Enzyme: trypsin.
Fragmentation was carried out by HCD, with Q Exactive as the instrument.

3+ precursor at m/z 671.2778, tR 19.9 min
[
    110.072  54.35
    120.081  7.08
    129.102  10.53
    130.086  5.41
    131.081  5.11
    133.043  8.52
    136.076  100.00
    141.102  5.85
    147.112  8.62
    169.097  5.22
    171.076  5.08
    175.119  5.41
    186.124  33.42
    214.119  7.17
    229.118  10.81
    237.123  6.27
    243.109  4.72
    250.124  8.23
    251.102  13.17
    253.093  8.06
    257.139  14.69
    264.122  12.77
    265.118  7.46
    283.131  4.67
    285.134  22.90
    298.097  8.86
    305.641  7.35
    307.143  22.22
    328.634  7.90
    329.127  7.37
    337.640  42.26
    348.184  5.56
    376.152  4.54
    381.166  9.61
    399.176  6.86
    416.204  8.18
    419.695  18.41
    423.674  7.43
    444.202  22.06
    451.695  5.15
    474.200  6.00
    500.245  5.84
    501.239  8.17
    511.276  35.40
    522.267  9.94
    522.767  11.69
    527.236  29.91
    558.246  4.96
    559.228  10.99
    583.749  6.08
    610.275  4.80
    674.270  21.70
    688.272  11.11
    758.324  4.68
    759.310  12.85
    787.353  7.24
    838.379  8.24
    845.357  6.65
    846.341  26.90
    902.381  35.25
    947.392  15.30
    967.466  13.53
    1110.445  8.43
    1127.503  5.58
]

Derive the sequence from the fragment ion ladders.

Taking the precursor at m/z 671.2778 with its charge of 3+, we get a neutral mass of 2010.812 Da.

Take water plus a proton (19.018) as the start and read the y series from the C-terminus:
y1 147.112: +128.094 = K
y2 307.143: +160.031 = C(+57.02)
y3 444.202: +137.059 = H
y4 559.228: +115.026 = perhaps D
y5 688.272: +129.044 = E
y6 759.310: +71.038 = A
y7 846.341: +87.031 = S
y8 947.392: +101.051 = T
y9 1110.445: +163.053 = Y
Spacing between the final y ion and MH+: 901.37 = a gap, left open

The b ladder begins at 1.007 (a proton) and is read from the N-terminus:
b2 285.134: +284.127 = a gap (could be F + H, in either order)
b3 399.176: +114.042 = N
b4 527.236: +128.060 = Q
b5 674.270: +147.034 = M(+15.99)
b6 787.353: +113.083 = L/I
b7 902.381: +115.028 = D

These steps get as far as (284.127 Da)NQM(+15.99)LDYTSAE(115.026 Da)HC(+57.02)K, leaving the gaps open. L stands for leucine or isoleucine, which have the same mass.

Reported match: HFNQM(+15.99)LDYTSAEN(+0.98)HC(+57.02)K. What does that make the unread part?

- HF: calculated 284.127, observed 284.127
- N(+0.98): calculated 115.027, observed 115.026
Whole peptide: calculated 2010.820 Da, measured 2010.812.

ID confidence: 98%
Matched peaks: [(110.07, "Imm-H"), (120.08, "Imm-F"), (129.10, "y1-H2O"), (130.09, "y1-NH3"), (133.04, "Imm-C(cam)"), (136.08, "Imm-Y"), (147.11, "y1"), (229.12, "LD internal"), (237.12, "YT-CO internal"), (243.11, "NQ internal"), (253.09, "N(+0.98)H internal"), (257.14, "a2"), (264.12, "b4++"), (265.12, "YT internal"), (285.13, "b2"), (298.10, "HC(+57.02) internal"), (307.14, "y2"), (328.63, "b5-H2O++"), (329.13, "b5-NH3++"), (337.64, "b5++"), (376.15, "M(+15.99)LD internal"), (381.17, "b3-H2O"), (399.18, "b3"), (423.67, "y7++"), (444.20, "y3"), (451.70, "b7++"), (474.20, "y8++"), (527.24, "b4"), (559.23, "y4"), (583.75, "b9++"), (610.28, "b5-CH4SO"), (674.27, "b5"), (688.27, "y5"), (759.31, "y6"), (787.35, "b6"), (838.38, "b7-CH4SO"), (846.34, "y7"), (902.38, "b7"), (947.39, "y8"), (1110.45, "y9")]